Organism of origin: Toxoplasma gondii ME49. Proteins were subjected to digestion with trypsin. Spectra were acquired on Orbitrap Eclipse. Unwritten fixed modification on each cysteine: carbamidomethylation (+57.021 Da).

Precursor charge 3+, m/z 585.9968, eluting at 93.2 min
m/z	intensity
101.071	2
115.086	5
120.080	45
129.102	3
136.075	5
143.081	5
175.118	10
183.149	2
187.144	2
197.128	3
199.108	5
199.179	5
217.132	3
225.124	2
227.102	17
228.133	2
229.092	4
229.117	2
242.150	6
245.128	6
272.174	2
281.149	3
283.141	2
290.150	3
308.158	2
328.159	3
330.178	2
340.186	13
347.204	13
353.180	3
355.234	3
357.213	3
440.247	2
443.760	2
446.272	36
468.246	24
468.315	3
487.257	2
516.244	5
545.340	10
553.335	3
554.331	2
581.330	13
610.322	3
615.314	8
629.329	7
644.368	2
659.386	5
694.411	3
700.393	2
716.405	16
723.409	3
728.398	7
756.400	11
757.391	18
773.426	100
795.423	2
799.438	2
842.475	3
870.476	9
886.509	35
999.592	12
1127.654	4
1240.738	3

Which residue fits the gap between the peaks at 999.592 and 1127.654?
Delta = 128.062; match: glutamine (Q) (residue mass 128.059).

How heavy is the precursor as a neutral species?
First m/z − 1.00728, then × 3: 1754.969 Da.

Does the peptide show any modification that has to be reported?
Negative.

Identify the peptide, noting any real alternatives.
1. AAFPELQIIGGNVVTAR [0.99]

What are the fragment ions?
{"773.426": "y8", "120.080": "Imm-F", "446.272": "y4", "886.509": "y9", "468.246": "int. PELQ", "757.391": "b7", "227.102": "int. PE", "716.405": "y7", "581.330": "int. PELQI", "340.186": "int. PEL", "347.204": "y3", "999.592": "y10", "756.400": "y8-17", "175.118": "y1", "545.340": "y5", "870.476": "b8", "629.329": "b6", "242.150": "int. LQ", "245.128": "int. FP", "143.081": "b2", "199.108": "int. PE-28", "115.086": "a2", "659.386": "y6", "516.244": "b5", "229.092": "int. GGN", "1127.654": "y11", "290.150": "b3", "328.159": "int. GGNV", "694.411": "int. PELQII", "468.315": "int. LQII", "1240.738": "y12", "842.475": "a8", "217.132": "int. FP-28", "355.234": "int. LQI", "330.178": "y3-17", "487.257": "int. FPEL", "101.071": "Imm-Q", "443.760": "y9^2", "228.133": "int. IGG"}